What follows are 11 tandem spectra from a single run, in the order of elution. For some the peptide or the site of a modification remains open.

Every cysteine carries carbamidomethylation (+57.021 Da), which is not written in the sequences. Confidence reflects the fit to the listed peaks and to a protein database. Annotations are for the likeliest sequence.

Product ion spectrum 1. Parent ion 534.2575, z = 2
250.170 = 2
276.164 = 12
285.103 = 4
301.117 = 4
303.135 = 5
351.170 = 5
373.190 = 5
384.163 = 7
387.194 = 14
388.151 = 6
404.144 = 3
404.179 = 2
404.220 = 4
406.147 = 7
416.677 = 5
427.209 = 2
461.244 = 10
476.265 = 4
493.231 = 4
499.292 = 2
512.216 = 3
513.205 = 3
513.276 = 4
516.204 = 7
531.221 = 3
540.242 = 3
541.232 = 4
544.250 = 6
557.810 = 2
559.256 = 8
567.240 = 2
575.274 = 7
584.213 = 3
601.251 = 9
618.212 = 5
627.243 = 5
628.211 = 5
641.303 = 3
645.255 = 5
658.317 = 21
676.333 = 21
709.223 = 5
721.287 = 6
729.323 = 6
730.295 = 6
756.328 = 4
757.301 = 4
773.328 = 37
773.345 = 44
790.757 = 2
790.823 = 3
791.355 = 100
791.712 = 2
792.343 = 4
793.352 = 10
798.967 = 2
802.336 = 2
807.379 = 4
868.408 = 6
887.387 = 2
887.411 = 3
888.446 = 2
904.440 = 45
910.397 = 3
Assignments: 404.220 is y3 | 461.244 is y4 | 575.274 is y5 | 676.333 is y6 | 791.355 is y7 | 904.440 is y8 | 493.231 is b4 | 792.343 is b7 | 387.194 is y3-NH3 | 658.317 is y6-H2O | 773.345 is y7-H2O | 887.411 is y8-NH3 | 388.151 is DTNG internal
Best match: YIDTNGQEK
Match confidence: 99%
Cleavages seen: 7 of 8
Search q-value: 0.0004

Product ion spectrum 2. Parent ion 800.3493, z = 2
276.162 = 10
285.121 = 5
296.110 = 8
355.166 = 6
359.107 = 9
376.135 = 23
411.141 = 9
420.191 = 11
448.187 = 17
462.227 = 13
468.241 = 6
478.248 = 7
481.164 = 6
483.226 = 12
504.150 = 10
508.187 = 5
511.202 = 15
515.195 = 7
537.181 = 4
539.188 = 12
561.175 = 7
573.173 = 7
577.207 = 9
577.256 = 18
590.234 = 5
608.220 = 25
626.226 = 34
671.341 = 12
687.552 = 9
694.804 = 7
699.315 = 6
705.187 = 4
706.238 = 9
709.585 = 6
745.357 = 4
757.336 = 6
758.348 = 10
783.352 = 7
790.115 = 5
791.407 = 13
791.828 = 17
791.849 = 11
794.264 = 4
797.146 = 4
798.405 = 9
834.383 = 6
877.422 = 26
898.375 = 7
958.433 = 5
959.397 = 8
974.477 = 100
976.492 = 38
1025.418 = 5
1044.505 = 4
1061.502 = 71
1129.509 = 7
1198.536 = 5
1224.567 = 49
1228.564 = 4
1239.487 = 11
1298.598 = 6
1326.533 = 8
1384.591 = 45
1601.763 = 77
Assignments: 462.227 is y4 | 877.422 is y8 | 974.477 is y9 | 1061.502 is y10 | 1224.567 is y11 | 1384.591 is y12 | 376.135 is b3 | 539.188 is b4 | 626.226 is b5 | 671.341 is y6-H2O | 359.107 is b3-NH3 | 608.220 is b5-H2O | 706.238 is b6-NH3 | 791.828 is precursor-NH3(2+) | 508.187 is CYSP internal
Best match: SQCYSPSTLNADEK
Match confidence: 90%
Cleavages seen: 6 of 13
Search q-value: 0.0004

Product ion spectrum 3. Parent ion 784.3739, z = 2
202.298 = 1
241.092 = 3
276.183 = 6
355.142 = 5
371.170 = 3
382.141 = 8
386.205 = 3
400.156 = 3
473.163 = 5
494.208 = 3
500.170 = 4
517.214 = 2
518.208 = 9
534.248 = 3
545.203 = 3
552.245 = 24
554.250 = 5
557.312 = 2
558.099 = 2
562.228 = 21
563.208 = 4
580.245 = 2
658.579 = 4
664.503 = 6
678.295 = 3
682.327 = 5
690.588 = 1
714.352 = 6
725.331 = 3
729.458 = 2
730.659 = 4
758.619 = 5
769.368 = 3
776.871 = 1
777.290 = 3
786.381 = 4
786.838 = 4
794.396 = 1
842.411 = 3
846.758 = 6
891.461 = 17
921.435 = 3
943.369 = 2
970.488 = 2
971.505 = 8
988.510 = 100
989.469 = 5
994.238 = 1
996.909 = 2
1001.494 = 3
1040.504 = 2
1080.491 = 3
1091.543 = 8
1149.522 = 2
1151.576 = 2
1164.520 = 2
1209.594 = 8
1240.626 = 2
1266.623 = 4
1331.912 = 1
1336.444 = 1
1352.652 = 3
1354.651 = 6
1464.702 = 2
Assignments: 794.396 is y6 | 891.461 is y7 | 988.510 is y8 | 1151.576 is y9 | 1352.652 is y12 | 580.245 is b6 | 1164.520 is b11 | 386.205 is y3-H2O | 970.488 is y8-H2O | 562.228 is b6-H2O | 563.208 is b6-NH3 | 552.245 is a6 | 714.352 is PPYNIE internal
Best match: NTSGGYPPYNIEQK
Match confidence: 90%
Cleavages seen: 6 of 13
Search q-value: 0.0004

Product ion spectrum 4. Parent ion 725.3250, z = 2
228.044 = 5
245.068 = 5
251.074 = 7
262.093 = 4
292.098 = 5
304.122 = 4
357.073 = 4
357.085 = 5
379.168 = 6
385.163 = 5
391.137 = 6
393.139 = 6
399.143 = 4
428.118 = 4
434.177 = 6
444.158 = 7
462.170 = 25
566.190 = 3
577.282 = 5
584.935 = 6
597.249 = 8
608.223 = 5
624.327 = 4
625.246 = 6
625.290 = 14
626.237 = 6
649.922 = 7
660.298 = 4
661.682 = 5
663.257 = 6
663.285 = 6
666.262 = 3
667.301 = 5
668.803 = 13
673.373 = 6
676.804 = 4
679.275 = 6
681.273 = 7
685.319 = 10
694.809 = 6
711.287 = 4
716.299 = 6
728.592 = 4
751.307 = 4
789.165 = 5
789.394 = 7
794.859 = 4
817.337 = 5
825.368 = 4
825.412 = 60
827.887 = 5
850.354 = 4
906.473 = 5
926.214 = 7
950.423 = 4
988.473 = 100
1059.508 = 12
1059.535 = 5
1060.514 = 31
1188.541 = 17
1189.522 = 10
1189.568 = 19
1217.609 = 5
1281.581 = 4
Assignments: 625.290 is y5 | 825.412 is y7 | 988.473 is y8 | 1059.508 is y9 | 1188.541 is y10 | 462.170 is b4 | 444.158 is b4-H2O | 660.298 is b6-CH4SO
Best match: NM[+15.9949]EAYVTSDTFR
Match confidence: 90%
Cleavages seen: 5 of 11
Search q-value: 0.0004

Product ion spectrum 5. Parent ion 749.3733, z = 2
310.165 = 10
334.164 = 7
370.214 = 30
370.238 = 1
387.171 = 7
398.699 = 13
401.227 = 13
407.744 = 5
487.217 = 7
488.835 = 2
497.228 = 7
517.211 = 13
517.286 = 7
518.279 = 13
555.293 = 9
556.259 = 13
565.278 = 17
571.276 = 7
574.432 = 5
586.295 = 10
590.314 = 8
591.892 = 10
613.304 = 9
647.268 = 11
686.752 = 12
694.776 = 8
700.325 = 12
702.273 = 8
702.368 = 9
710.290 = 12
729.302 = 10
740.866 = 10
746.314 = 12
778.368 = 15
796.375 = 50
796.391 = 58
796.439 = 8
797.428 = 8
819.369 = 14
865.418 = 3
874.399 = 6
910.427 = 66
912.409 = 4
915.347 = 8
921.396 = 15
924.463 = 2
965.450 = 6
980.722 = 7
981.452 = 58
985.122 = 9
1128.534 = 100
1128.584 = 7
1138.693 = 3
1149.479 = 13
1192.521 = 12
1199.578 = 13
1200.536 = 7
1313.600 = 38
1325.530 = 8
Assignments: 796.391 is y7 | 398.699 is y7(2+) | 910.427 is y8 | 981.452 is y9 | 1128.534 is y10 | 1199.578 is y11 | 1313.600 is y12 | 370.214 is b4 | 517.286 is b5 | 702.368 is b7 | 778.368 is y7-H2O | 556.259 is y10-NH3(2+) | 740.866 is precursor-NH3(2+) | 487.217 is PSTNS internal
Best match: AINAFANPSTNSYK
Match confidence: 90%
Cleavages seen: 6 of 13
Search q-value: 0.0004

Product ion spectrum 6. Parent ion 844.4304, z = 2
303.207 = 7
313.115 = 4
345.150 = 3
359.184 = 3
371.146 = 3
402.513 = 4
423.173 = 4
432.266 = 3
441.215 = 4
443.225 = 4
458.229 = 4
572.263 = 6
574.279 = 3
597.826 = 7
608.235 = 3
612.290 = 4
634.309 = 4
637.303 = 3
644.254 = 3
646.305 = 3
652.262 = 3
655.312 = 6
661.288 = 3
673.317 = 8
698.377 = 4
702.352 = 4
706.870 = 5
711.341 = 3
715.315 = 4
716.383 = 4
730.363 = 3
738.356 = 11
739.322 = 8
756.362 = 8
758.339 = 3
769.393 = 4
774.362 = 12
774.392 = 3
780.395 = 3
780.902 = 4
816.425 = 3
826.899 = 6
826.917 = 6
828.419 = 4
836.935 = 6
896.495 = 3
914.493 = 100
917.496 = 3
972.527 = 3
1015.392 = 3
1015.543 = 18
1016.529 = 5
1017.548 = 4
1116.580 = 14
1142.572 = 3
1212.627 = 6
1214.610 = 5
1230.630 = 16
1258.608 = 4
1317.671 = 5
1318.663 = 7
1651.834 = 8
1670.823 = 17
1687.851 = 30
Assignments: 303.207 is y3 | 914.493 is y9 | 1015.543 is y10 | 1116.580 is y11 | 1230.630 is y12 | 1317.671 is y13 | 780.395 is y15(2+) | 458.229 is b5 | 572.263 is b6 | 673.317 is b7 | 774.362 is b8 | 896.495 is y9-H2O | 1212.627 is y12-H2O | 706.870 is y14-H2O(2+) | 655.312 is b7-H2O | 756.362 is b8-H2O | 1687.851 is precursor | 780.902 is y15(2+) M+1 | 1318.663 is y13 M+1
Best match: GAELSNTTPSDAIQGVK
Match confidence: 90%
Cleavages seen: 7 of 16
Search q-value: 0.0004

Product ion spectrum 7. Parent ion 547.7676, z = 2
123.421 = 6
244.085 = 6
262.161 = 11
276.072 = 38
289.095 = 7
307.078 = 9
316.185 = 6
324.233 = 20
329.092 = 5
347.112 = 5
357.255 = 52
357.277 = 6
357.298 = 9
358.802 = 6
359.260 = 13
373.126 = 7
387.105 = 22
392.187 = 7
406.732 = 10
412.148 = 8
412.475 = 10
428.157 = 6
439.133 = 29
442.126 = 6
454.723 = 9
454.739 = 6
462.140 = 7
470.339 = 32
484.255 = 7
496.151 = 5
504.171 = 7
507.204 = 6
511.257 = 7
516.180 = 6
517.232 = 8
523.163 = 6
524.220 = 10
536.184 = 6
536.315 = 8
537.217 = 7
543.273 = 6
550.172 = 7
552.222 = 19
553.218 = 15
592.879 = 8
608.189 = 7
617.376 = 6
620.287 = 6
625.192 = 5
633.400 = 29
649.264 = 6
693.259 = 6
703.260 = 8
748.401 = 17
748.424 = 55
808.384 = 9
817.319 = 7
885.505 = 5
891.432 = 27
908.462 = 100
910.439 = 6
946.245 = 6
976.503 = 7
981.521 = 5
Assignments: 357.255 is y3 | 470.339 is y4 | 633.400 is y5 | 748.424 is y6 | 908.462 is y7 | 454.723 is y7(2+) | 625.192 is b5 | 891.432 is y7-NH3 | 329.092 is b3-H2O | 817.319 is b7-H2O | 439.133 is CDY internal
Best match: GECDYLPLK
Match confidence: 99%
Cleavages seen: 5 of 8
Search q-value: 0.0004

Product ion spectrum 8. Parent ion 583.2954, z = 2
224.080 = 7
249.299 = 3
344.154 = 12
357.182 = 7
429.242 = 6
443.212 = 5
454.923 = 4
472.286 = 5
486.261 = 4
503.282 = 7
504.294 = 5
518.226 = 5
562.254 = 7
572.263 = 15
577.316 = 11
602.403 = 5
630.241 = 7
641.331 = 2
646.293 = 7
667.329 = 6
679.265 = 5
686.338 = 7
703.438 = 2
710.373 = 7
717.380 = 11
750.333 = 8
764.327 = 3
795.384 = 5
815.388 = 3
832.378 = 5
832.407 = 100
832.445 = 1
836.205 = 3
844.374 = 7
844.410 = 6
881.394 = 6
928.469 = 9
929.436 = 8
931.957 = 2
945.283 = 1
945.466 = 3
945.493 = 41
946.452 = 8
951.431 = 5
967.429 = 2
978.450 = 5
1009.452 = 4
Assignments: 503.282 is y4 | 717.380 is y6 | 832.407 is y7 | 945.493 is y8 | 486.261 is y4-NH3 | 815.388 is y7-NH3 | 928.469 is y8-NH3 | 443.212 is LDDV internal
Best match: GYLDDVELNK
Match confidence: 90%
Cleavages seen: 4 of 9
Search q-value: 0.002

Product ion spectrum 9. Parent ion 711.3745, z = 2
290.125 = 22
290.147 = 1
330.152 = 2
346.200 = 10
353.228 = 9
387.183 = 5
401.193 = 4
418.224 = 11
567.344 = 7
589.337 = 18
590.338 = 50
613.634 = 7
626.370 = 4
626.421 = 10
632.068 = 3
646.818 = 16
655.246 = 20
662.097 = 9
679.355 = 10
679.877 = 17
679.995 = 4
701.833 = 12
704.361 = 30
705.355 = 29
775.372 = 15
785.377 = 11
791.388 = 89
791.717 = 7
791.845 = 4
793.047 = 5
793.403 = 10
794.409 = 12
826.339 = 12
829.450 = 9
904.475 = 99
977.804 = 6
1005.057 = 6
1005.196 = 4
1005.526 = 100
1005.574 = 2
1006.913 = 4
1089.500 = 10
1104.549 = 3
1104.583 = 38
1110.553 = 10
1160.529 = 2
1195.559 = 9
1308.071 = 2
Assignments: 589.337 is y5 | 704.361 is y6 | 791.388 is y7 | 904.475 is y8 | 1005.526 is y9 | 1104.583 is y10
Best match: LGM[+15.9949]VTISDVEVSR
Match confidence: 99%
Cleavages seen: 6 of 12
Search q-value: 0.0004

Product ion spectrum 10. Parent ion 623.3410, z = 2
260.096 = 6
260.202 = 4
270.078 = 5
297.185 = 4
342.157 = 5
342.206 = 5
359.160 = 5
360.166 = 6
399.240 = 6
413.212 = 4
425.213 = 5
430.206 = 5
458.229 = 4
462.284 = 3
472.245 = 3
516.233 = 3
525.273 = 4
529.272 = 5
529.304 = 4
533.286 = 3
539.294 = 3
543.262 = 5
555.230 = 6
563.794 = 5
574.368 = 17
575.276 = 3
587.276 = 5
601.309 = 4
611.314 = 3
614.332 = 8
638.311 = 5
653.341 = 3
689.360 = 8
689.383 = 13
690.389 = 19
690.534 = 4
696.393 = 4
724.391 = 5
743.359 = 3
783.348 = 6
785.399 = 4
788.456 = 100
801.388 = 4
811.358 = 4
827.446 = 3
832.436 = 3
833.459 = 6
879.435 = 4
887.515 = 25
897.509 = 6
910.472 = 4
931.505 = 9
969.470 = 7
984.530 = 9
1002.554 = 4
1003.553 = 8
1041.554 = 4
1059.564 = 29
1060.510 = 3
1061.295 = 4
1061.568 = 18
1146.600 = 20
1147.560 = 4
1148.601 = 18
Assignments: 260.202 is y2 | 689.383 is y6 | 788.456 is y7 | 887.515 is y8 | 1002.554 is y9 | 1059.564 is y10 | 1146.600 is y11 | 359.160 is b4 | 458.229 is b5 | 785.399 is b8 | 984.530 is y9-H2O | 1041.554 is y10-H2O | 969.470 is b10-NH3 | 614.332 is precursor-H2O(2+)
Best match: VSGDVVDLNSLK
Match confidence: 99%
Cleavages seen: 8 of 11
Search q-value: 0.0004

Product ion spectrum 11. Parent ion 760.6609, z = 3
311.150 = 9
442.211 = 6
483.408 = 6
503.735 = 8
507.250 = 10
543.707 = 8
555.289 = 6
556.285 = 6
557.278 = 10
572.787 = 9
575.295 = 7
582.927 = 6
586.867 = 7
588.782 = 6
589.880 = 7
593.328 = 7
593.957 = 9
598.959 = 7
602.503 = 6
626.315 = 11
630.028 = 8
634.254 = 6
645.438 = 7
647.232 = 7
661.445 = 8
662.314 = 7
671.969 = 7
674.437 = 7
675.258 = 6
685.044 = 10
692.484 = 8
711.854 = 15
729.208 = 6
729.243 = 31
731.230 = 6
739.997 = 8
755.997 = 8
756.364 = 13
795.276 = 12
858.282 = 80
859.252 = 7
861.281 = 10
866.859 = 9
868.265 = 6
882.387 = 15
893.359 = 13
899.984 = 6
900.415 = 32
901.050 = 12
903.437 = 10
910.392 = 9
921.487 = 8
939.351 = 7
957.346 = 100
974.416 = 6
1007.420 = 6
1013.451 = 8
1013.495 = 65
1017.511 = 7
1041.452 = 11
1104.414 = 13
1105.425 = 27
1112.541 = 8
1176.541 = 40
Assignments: 729.243 is y5 | 858.282 is y6 | 957.346 is y7 | 1104.414 is y8 | 634.254 is y9(2+) | 756.364 is b7 | 900.415 is b9 | 1013.495 is b10 | 507.250 is b10(2+) | 1176.541 is b11 | 588.782 is b11(2+) | 662.314 is b12(2+) | 711.854 is b13(2+) | 939.351 is y7-H2O | 543.707 is y8-H2O(2+) | 882.387 is b9-H2O
Best match: LHVM[+15.9949]AGMSGLYFVECM[+15.9949]DCK
Match confidence: 55%
Close rivals: LHVMAGM[+15.9949]SGLYFVECM[+15.9949]DCK [35%]

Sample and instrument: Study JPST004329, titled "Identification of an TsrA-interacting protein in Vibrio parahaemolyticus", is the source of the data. The study asks how the small protein TsrA represses the type III secretion system 2 regulator VtrB in Vibrio parahaemolyticus. His-tagged TsrA on Ni-NTA beads was incubated with bacterial lysate, and a co-purifying band of about 17 kDa was cut from an SDS-PAGE gel and identified by LC-MS/MS. The sample: organism: Vibrio parahaemolyticus; strain: RIMD2210633. Cleaved with trypsin.